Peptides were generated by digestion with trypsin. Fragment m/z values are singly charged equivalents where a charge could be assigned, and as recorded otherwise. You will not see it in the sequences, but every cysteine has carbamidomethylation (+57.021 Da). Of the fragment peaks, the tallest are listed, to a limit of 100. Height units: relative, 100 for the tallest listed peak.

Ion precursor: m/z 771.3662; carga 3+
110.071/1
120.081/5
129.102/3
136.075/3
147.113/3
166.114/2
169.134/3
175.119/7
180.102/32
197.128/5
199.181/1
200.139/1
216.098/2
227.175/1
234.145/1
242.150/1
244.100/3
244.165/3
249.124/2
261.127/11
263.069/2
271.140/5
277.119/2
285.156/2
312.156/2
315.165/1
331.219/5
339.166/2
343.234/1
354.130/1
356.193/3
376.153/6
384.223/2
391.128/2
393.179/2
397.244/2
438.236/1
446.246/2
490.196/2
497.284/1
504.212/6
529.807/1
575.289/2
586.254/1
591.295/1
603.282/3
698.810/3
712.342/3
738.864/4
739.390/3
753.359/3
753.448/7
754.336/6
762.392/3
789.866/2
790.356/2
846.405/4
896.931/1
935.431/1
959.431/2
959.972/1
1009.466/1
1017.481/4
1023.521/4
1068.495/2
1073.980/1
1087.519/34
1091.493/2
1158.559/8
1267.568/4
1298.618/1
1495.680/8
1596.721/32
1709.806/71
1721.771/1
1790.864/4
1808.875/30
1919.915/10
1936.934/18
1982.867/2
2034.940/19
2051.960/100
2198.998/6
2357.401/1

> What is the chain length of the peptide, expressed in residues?
It contains 19 residues.

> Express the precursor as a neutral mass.
That works out to 2311.077 Da: (m/z − 1.00728) × 3.

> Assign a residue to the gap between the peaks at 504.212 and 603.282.
They sit 99.070 apart, and that matches valine (V) (residue mass 99.068).

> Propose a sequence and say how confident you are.
LM[Oxidation]DQVITVEYANKDDDDRR, high

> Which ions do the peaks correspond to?
175.12	y1
331.22	y2
166.11	y2 2+
446.25	y3
1267.57	y10
698.81	y11 2+
1495.68	y12
1596.72	y13
1709.81	y14
1808.88	y15
1936.93	y16
2051.96	y17
2199.00	y18
261.13	b2
376.15	b3
504.21	b4
603.28	b5
789.87	y13-H2O 2+
790.36	y13-NH3 2+
846.41	y14-H2O 2+
1790.86	y15-H2O
1919.92	y16-NH3
959.97	y16-H2O 2+
2034.94	y17-NH3
1017.48	y17-H2O 2+
1091.49	y18-NH3 2+
197.13	b2-CH4SO
312.16	b3-CH4SO
586.25	b5-NH3
575.29	a5
263.07	int(M[Oxidation]D)
391.13	int(M[Oxidation]DQ)
490.20	int(M[Oxidation]DQV)
136.08	imm(Y)

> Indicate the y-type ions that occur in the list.
y1, y2, y3, y10, y11, y12, y13, y14, y15, y16, y17 and y18.

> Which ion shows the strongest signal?
The signal at m/z 2051.960 corresponds to y17, namely the last 17 residues (DQVITVEYANKDDDDRR), charge 1+.